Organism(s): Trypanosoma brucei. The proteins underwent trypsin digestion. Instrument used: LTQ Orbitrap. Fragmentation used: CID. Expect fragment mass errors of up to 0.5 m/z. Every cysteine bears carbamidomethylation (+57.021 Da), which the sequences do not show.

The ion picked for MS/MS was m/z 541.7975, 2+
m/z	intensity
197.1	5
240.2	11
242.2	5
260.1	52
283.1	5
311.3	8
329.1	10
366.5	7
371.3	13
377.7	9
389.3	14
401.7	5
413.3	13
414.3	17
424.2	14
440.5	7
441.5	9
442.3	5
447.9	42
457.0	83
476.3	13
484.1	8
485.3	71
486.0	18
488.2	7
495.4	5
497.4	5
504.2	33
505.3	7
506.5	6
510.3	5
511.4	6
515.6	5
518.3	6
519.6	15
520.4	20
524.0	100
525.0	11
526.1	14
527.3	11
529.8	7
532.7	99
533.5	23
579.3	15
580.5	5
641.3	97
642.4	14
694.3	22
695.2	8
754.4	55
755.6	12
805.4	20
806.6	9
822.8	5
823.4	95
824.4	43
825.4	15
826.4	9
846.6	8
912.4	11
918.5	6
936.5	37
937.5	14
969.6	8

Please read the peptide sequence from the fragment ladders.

Precursor: m/z 541.7975; charge: 2+; neutral mass: 1081.580 Da.

The y ions, taken from the C-terminus, build up from water plus a proton (19.018):
y2 260.1: +241.1 = a gap consistent with K/Q + L/I
y3 389.3: +129.2 = E
y4 504.2: +114.9 = D
y5 641.3: +137.1 = H
y6 754.4: +113.1 = L/I
y7 825.4: +71.0 = A
y8 912.4: +87.0 = S
y9 969.6: +57.2 = G
From the final y ion to the full peptide (MH+): 113.0 = L/I

b series, read from the N-terminus, starting from a proton (1.007):
b? 329.1: +328.1 = an unread stretch
b? 442.3: +113.2 = L/I
b? 579.3: +137.0 = H
b? 694.3: +115.0 = D
b? 823.4: +129.1 = E
b? 936.5: +113.1 = L/I
Step from the final b ion to the whole peptide (MH+ - H2O): 128.1 = K/Q

The spectrum matches LGSAIHDELK, whose calculated mass is 1081.577 Da. These steps cannot tell L from I or K from Q.

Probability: 99%
Assigned peaks: parent-H2O 2+ (532.7); y5 (641.3); b8 (823.4); y8 2+ (457.0); y9 2+ (485.3); y6 (754.4); y2 (260.1); b8 M+1 (824.4); b9 (936.5); y4 (504.2); b7 (694.3); b8-H2O (805.4); a5 (414.3); b6 (579.3); y7 (825.4); y5 M+1 (642.4); b9 M+1 (937.5); y3 (389.3); b5-H2O (424.2); y7 2+ (413.3); y3-H2O (371.3); y6 M+1 (755.6); y8 (912.4); b3-H2O (240.2); b4 (329.1); y7 M+1 (826.4); b8-H2O M+1 (806.6); y6 2+ (377.7); b4-H2O (311.3); y9 (969.6); b7 M+1 (695.2); y4 M+1 (505.3); b9-H2O (918.5); b6 M+1 (580.5); y2-H2O (242.2); b5 (442.3)